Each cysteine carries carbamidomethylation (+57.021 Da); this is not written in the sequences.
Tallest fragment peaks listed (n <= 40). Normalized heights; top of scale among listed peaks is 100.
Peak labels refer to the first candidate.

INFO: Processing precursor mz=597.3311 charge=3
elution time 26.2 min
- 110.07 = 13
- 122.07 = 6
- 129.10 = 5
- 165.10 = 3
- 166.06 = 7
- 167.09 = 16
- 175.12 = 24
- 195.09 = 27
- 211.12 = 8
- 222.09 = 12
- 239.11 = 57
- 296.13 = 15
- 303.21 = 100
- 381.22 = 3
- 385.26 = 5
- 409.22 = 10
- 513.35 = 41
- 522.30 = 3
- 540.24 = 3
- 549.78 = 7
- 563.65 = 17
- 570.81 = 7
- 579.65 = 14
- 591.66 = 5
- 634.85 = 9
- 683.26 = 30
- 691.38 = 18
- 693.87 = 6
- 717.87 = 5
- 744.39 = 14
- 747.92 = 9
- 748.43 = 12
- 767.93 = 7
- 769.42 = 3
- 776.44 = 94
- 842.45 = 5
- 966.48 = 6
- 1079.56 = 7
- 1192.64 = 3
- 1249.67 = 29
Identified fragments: y1 = 175.12, y2 = 303.21, y7 = 842.45, y10^2 = 570.81, y11^2 = 634.85, y12^2 = 691.38, y13^2 = 747.92, y14^2 = 776.44, y15^3 = 563.65, b2 = 239.11, b3 = 296.13, b4 = 409.22, b5 = 522.30, b14^2 = 744.39, y14-17^2 = 767.93, a2 = 211.12, a4 = 381.22, p-17^3 = 591.66, internal HG-28 = 167.09, internal HG = 195.09, internal PQAQD = 540.24, immonium H = 110.07, y13^2+i = 748.43
Likeliest peptide: THGLLQAARPQAQDKR
Est. probability: 0.99
Mods: none
Molecular formula: C75H128N28O23
Calculated mass: 1788.9707 Da
Error: +0.4 ppm
Bonds covered: 9 of 15
Observed mass: 1788.971 Da

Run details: Sample: Homo sapiens. Proteins were cut into peptides with trypsin. MS2 fragmentation method: HCD.